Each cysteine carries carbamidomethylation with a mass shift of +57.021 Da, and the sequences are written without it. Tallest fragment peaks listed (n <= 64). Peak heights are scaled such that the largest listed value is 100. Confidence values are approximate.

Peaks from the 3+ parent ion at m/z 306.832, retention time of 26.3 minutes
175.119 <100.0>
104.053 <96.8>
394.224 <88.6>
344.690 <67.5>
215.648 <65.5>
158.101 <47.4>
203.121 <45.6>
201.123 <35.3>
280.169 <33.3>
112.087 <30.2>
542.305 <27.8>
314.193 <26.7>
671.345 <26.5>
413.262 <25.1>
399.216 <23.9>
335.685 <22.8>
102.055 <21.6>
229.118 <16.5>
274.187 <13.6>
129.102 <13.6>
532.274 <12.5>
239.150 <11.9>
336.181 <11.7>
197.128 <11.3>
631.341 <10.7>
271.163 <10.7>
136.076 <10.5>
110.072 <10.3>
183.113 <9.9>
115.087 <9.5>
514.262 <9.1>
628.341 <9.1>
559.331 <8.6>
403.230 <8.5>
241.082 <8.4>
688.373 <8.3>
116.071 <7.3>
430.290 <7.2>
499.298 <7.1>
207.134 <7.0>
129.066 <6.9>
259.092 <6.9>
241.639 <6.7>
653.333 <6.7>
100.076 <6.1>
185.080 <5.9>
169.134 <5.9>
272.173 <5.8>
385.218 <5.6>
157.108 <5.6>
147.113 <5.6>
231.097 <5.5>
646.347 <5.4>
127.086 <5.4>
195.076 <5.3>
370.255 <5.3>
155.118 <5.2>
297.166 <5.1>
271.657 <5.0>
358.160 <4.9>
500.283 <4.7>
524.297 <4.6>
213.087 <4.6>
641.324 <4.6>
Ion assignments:
175.12  y1 +R
430.29  y3 +VR
215.65  y3^2+
559.33  y4 +E
280.17  y4^2+
688.37  y5 +E
344.69  y5^2+
394.22  y6^2+ +V
157.11  y1-18
314.19  y2-17
413.26  y3-17
207.13  y3-17^2+
542.31  y4-17
271.16  y4-18^2+
271.66  y4-17^2+
671.35  y5-17
335.69  y5-18^2+
385.22  y6-18^2+
203.12  a2
201.12  int VE-28
229.12  int VE
231.10  int EE-28
241.08  int EE-18
259.09  int EE
358.16  int VEE
514.26  int EEVR
102.06  E immonium
104.05  M immonium
112.09  R-17 immonium
Candidates, best first:
#1 MVEEVRR (0.99)
Elemental formula: C37H67N13O12S | Calculated monoisotopic mass: 917.4753 Da | Matched intensity: 71% | Backbone bonds with an ion: 5 of 6 | Observed mass: 917.474 Da | Order not fixed by the main ion series: V5-R6

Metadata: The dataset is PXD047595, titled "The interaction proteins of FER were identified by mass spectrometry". The sample comes from Arabidopsis thaliana. Conditions of this sample: genotype: FER-GFP transgenic; treatment: FER-GFP pull-down. The peptides result from digestion with trypsin. MS instrument: Q Exactive Plus | fragmentation: HCD.